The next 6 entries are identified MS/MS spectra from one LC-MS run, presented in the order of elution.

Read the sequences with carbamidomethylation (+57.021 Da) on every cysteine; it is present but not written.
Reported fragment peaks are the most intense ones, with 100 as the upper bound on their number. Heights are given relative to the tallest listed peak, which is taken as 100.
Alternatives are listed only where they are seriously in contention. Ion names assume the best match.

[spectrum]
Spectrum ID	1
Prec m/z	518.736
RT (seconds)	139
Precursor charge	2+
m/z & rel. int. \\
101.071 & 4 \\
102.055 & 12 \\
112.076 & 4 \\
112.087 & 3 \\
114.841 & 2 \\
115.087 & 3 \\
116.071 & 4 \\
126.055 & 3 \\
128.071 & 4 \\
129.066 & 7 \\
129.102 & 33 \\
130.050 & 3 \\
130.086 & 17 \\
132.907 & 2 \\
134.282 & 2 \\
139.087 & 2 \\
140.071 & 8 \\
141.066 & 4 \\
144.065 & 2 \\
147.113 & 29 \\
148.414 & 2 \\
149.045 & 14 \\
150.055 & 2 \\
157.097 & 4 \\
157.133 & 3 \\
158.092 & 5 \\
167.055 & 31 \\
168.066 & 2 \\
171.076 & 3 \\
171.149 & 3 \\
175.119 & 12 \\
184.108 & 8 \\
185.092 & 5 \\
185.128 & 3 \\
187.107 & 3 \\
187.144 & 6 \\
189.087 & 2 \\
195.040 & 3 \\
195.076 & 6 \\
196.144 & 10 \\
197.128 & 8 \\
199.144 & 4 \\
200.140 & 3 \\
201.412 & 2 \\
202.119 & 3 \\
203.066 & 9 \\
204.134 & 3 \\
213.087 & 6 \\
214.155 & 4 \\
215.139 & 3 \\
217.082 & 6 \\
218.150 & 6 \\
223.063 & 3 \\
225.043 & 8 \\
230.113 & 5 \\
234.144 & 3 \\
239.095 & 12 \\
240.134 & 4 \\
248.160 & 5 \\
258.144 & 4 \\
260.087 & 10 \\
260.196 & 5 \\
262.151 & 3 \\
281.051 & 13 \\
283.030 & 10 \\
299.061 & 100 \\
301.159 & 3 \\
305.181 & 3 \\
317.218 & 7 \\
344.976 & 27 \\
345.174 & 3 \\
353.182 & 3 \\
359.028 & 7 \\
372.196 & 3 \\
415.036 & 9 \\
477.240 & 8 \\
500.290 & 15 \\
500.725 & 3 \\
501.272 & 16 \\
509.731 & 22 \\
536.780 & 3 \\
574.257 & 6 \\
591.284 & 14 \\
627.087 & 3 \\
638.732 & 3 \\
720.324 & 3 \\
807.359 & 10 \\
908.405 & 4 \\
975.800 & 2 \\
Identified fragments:
precursor-H2O++	509.731
y5+	591.284
y1+	175.119
imm E	102.055
y7+	807.359
y4+	477.240
b2-NH3+	213.087
y5-NH3+	574.257
y1-NH3+	158.092
b2+	230.113
a1+	101.071
y8+	908.405
y2+	262.151
imm R-NH3	112.087
y6+	720.324
a2+	202.119
Peptide matches:
#1 QTSENTNSR: confident, 99%

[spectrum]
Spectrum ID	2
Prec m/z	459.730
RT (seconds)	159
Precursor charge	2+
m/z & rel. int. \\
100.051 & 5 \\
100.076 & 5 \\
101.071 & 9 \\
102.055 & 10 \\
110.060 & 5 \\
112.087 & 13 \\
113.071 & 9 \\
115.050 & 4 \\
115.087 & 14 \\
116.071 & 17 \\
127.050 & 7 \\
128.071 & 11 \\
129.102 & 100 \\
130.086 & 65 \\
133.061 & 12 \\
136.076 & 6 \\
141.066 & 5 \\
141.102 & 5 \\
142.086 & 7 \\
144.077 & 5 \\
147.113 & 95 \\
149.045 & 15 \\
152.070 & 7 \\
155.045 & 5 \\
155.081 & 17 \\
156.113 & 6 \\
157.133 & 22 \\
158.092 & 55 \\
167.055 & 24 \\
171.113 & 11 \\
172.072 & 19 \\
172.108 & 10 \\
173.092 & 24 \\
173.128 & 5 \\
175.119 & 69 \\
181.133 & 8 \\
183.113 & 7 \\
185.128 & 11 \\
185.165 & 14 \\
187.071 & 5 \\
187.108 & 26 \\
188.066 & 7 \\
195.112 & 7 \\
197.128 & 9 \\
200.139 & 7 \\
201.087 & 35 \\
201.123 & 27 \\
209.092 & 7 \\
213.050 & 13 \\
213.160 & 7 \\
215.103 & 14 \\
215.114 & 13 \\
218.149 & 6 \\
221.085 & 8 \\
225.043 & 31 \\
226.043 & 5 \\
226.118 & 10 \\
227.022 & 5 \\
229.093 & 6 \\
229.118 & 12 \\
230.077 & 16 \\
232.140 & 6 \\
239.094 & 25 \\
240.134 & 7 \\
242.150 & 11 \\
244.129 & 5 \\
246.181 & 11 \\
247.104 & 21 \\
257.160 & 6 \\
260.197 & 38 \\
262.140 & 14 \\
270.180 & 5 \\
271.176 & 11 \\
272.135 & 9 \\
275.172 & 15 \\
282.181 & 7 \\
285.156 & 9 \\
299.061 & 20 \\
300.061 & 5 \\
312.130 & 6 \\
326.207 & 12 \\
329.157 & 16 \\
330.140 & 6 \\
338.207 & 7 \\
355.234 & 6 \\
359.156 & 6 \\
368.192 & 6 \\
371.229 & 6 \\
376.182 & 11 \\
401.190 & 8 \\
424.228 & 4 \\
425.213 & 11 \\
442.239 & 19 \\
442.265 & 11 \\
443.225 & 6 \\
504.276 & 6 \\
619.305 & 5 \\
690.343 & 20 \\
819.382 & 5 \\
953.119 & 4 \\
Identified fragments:
y1-H2O+	129.102
y1+	147.113
y1-NH3+	130.086
a2+	201.123
y6+	690.343
y2+	262.140
b2+	229.118
y3+	376.182
imm E	102.055
y7-H2O++	401.190
y3-NH3+	359.156
y4+	504.276
y5+	619.305
y7+	819.382
y2-H2O+	244.129
Peptide matches:
#1 VEADKNDK: confident, 99%

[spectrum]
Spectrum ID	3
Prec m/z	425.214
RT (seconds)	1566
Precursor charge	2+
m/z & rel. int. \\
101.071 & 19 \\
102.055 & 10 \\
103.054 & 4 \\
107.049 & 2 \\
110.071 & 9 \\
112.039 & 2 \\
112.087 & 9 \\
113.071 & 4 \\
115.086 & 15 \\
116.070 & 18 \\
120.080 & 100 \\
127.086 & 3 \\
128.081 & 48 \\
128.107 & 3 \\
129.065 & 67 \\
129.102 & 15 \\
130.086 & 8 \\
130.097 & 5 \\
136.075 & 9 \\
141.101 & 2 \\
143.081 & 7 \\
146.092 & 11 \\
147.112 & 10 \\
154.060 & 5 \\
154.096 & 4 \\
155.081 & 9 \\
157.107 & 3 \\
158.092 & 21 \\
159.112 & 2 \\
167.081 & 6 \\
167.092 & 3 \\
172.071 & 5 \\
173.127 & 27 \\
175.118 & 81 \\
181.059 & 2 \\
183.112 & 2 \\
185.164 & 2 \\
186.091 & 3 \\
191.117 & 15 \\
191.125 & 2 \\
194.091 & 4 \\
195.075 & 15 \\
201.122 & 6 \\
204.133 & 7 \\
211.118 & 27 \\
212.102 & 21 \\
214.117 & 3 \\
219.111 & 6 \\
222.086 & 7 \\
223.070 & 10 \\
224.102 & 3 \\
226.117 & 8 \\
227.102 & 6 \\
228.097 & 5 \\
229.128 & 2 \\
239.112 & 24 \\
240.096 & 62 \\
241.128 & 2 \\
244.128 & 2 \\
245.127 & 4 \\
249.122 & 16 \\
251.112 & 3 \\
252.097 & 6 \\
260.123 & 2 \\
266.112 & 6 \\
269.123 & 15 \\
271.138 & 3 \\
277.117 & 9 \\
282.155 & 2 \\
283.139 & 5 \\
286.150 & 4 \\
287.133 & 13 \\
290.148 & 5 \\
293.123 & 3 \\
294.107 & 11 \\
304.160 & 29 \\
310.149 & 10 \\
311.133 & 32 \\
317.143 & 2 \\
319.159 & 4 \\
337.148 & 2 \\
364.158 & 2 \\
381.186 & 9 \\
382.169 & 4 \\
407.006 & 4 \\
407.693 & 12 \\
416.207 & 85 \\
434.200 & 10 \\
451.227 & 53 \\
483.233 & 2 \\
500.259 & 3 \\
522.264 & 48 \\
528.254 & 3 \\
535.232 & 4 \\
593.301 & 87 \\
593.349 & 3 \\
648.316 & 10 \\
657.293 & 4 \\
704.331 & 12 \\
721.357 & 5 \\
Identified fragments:
imm F	120.080
y5+	593.301
precursor-H2O++	416.207
y1+	175.118
b2-NH3+	240.096
y3+	451.227
y4+	522.264
b3-NH3+	311.133
y2+	304.160
b2-H2O+	239.112
y1-NH3+	158.092
a1+	101.071
int FE-CO	249.122
int AA-CO	115.086
int AF-CO	191.117
y2-NH3+	287.133
y6-NH3+	704.331
imm E	102.055
y3-NH3+	434.200
b3-H2O+	310.149
imm R-NH3	112.087
b4-H2O+	381.186
int FE	277.117
int AA	143.081
int AF	219.111
y6+	721.357
int AAF	290.148
y2-H2O+	286.150
b4-NH3+	382.169
b6-H2O+	657.293
y1-H2O+	157.107
b5-H2O+	528.254
int QAA	271.138
a2+	229.128
Peptide matches:
#1 QQAAFER: confident, 99%

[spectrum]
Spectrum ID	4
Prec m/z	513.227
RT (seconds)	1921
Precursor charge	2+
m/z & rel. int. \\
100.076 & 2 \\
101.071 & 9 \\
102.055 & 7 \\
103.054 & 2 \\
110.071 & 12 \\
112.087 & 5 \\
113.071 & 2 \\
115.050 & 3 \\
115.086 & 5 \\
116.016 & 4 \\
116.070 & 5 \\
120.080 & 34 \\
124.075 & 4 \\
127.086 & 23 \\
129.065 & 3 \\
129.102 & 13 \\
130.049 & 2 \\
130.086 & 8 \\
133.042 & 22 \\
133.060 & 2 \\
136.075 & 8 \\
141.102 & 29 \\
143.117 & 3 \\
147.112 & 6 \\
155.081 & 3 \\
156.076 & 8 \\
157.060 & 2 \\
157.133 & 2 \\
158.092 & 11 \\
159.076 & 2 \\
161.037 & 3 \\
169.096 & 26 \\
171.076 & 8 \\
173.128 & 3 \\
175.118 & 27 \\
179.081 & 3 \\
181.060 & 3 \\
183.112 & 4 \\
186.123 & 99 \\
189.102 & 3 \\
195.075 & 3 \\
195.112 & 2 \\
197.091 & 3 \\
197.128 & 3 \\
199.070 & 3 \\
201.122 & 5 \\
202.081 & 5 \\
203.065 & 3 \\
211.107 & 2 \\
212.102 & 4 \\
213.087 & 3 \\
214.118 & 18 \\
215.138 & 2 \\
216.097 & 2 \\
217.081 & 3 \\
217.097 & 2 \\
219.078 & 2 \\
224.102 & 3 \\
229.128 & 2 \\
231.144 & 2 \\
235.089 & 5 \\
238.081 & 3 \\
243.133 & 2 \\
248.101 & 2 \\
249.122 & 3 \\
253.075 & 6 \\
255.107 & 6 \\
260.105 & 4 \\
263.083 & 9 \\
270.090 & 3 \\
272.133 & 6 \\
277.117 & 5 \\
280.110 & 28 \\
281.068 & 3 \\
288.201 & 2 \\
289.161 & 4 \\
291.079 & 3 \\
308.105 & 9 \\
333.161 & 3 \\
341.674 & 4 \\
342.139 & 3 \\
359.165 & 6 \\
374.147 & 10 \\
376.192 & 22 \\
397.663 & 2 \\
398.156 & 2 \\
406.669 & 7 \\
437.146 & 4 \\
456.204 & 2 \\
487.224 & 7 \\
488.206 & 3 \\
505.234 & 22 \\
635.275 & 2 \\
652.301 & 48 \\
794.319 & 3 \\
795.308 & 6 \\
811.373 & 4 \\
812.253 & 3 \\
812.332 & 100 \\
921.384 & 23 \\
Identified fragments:
y6+	812.332
a2+	186.123
y5+	652.301
imm F	120.080
int CF-CO	280.110
y1+	175.118
imm C(cam)	133.042
y3+	376.192
y4+	505.234
b2+	214.118
y1-NH3+	158.092
b3+	374.147
int CF	308.105
y6++	406.669
y4-H2O+	487.224
imm E	102.055
y2-NH3+	272.133
y6-NH3+	795.308
y3-NH3+	359.165
imm R-NH3	112.087
int FE	277.117
int SN	202.081
int CFE	437.146
y2+	289.161
int VC	260.105
int ES	217.081
y6-H2O+	794.319
int ES-H2O	199.070
int FE-CO	249.122
b2-NH3+	197.091
y4-NH3+	488.206
y6-H2O++	397.663
y6-NH3++	398.156
y7++	456.204
y5-NH3+	635.275
Peptide matches:
#1 NVCFESNR: confident, 99%

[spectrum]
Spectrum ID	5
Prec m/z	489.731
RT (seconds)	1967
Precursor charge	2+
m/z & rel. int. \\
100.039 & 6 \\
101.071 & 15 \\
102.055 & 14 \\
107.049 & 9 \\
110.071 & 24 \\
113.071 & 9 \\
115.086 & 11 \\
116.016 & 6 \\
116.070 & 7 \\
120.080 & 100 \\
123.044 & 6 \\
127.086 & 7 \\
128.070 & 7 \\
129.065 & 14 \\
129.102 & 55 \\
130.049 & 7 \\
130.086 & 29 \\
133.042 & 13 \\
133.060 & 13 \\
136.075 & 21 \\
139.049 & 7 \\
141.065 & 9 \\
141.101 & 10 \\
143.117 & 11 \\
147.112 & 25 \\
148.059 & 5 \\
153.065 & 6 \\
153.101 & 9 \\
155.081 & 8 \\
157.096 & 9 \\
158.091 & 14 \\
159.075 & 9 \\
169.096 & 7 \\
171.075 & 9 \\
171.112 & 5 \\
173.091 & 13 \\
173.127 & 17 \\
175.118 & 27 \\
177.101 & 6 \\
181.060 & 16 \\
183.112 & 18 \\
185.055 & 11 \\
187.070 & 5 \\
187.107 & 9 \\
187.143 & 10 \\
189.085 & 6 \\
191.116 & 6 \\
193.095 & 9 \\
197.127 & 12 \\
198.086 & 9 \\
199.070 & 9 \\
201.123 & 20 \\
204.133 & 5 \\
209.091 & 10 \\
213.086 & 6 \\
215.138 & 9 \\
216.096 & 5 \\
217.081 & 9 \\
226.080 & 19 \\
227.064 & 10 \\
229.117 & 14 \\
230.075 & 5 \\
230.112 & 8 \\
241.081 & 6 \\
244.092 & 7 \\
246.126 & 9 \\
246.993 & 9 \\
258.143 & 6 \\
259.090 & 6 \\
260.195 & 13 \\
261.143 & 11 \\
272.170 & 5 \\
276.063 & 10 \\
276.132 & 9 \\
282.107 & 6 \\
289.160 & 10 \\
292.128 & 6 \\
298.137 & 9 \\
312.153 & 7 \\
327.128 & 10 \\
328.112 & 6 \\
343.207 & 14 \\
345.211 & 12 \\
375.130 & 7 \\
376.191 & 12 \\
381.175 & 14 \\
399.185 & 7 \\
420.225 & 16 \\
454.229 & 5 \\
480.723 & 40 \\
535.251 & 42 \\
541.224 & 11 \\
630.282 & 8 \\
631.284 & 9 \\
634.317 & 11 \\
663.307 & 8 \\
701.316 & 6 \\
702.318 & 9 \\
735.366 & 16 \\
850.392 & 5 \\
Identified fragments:
y1-H2O+	129.102
y4+	535.251
precursor-H2O++	480.723
y1-NH3+	130.086
y1+	147.112
b2-H2O+	226.080
y6+	735.366
y3+	420.225
a1+	101.071
y2+	260.195
imm C(cam)	133.042
b5-H2O+	541.224
y5+	634.317
b3-H2O+	327.128
b2-NH3+	227.064
int VDC	375.130
b2+	244.092
b3-NH3+	328.112
y7+	850.392
a2+	216.096
Peptide matches:
#1 QDTVDCLK: confident, 99%

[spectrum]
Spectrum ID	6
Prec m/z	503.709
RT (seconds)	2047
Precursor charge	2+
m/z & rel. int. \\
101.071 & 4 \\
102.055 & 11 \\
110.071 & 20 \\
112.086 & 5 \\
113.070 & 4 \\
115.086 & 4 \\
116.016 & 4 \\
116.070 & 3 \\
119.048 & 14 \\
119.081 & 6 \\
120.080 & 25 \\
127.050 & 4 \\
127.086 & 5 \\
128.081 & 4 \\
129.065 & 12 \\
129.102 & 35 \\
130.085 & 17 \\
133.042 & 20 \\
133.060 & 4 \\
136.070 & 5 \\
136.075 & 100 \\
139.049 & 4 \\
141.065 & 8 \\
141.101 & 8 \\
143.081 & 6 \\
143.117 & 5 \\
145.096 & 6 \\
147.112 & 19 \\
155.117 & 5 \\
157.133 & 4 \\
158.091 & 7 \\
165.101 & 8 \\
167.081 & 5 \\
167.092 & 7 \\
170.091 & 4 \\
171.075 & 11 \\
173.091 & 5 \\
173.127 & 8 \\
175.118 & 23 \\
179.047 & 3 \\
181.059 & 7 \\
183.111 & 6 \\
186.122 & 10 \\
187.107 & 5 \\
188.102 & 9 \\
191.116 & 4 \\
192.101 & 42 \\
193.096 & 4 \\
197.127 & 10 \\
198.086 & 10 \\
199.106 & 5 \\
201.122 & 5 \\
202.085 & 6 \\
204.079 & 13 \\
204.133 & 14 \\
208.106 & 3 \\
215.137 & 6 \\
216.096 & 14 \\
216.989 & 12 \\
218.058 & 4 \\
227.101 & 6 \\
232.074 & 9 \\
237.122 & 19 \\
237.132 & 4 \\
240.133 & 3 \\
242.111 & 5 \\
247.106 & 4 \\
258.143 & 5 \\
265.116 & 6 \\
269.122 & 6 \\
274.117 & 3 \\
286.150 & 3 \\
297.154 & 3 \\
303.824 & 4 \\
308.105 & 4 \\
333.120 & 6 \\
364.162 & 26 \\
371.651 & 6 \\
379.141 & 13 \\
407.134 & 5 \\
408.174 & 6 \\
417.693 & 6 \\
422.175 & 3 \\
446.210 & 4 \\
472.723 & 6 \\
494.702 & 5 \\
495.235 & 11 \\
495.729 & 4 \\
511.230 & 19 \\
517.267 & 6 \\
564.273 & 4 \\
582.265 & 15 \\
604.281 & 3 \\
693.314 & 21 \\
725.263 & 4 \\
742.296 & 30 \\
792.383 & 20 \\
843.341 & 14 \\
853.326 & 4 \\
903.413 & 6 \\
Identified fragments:
imm Y	136.075
y1-H2O+	129.102
y6+	742.296
y3+	364.162
imm F	120.080
imm C(cam)	133.042
a2+	237.122
y4+	511.230
y1+	147.112
y1-NH3+	130.085
y5+	582.265
y2+	204.133
y7+	843.341
int CAF	379.141
y2-H2O+	186.122
b2+	265.116
y6++	371.651
int TCA	333.120
b3-H2O+	407.134
precursor-H2O++	494.702
y2-NH3+	187.107
b2-H2O+	247.106
y6-NH3+	725.263
y7++	422.175
Peptide matches:
#1 YTCAFCGK: confident, 99%

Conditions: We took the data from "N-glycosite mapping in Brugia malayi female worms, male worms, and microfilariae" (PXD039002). This one is from Brugia malayi. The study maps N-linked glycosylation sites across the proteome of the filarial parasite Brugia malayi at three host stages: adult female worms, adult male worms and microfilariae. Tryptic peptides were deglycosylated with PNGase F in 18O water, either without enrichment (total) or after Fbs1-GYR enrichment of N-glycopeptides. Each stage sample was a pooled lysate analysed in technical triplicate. Conditions of this sample: material: microfilariae; time: microfilariae; treatment: PNGase F deglycosylation in 18O water; extract: total tryptic peptides (no enrichment). The peptides result from digestion with trypsin. Instrument: Q Exactive, HCD.